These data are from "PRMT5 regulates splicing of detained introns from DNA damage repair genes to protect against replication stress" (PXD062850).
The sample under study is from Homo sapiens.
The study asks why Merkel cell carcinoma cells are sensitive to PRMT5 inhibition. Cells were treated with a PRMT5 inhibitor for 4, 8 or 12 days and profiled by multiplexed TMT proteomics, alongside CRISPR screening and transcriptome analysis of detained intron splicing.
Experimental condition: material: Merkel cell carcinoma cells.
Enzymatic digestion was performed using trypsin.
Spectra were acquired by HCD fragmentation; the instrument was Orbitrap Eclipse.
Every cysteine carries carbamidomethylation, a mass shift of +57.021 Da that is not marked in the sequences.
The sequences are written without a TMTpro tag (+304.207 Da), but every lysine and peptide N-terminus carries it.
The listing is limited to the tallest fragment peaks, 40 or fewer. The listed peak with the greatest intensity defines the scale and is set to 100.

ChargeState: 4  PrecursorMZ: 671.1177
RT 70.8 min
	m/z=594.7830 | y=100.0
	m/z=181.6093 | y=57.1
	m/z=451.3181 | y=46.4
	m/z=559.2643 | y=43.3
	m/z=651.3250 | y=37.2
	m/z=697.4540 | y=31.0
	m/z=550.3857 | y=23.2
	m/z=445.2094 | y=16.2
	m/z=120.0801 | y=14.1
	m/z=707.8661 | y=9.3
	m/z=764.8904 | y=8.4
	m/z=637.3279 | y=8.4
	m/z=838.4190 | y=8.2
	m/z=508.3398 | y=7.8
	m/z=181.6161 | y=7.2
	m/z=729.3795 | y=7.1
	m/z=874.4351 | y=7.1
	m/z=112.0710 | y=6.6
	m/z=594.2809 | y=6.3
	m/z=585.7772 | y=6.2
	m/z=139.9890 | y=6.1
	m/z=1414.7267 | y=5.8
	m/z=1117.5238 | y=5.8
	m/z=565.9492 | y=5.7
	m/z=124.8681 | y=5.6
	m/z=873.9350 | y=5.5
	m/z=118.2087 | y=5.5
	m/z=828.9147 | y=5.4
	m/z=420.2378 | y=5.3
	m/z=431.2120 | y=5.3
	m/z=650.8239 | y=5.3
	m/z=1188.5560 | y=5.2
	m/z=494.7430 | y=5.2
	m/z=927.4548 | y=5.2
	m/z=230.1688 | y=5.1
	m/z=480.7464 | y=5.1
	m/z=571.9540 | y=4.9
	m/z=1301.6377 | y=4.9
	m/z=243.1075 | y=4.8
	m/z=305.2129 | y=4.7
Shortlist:
- GHTECVEALINQGASIFVK | 99%
Mods: only the fixed ones
Elemental formula: C106[13C]14H195N27[15N]4O35S
Theoretical neutral mass: 2680.4504 Da
Bonds covered: 12 of 18
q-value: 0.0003
Protein's organism: Homo sapiens
Observed mass: 2680.442 Da
What each peak is:
imm(F): 120.0801
int(NQ): 243.1075
intact tag: 305.2129
b5++: 445.2094
y1+: 451.3181
b6++: 494.7430
y2+: 550.3857
b7++: 559.2643
b8-H2O++: 585.7772
b8++: 594.7830
b9++: 651.3250
y3+: 697.4540
b10++: 707.8661
b4+: 729.3795
b11++: 764.8904
b12++: 828.9147
b15-H2O++: 927.4548
b7+: 1117.5238
b8+: 1188.5560
b9+: 1301.6377
b10+: 1414.7267